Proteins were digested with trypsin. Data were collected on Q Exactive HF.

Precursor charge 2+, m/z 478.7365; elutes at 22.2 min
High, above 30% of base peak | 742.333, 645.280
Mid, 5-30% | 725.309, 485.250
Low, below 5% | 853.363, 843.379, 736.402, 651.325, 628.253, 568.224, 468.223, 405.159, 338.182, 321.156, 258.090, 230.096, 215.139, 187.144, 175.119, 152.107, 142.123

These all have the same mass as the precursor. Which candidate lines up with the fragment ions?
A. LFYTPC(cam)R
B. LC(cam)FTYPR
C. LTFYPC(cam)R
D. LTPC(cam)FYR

D, namely LTPC(cam)FYR. Series b and y, matched ions: 2 for A, 2 for B, 4 for C and 7 for D.

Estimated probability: 99%
Annotated peaks:
y1 175.119
a2 187.144
b2 215.139
int(PC(cam)-CO) 230.096
int(PC(cam)) 258.090
y2-NH3 321.156
y2 338.182
int(PC(cam)F) 405.159
y3-NH3 468.223
y3 485.250
int(PC(cam)FY) 568.224
y4-NH3 628.253
y4 645.280
y5-NH3 725.309
y5 742.333
y6 843.379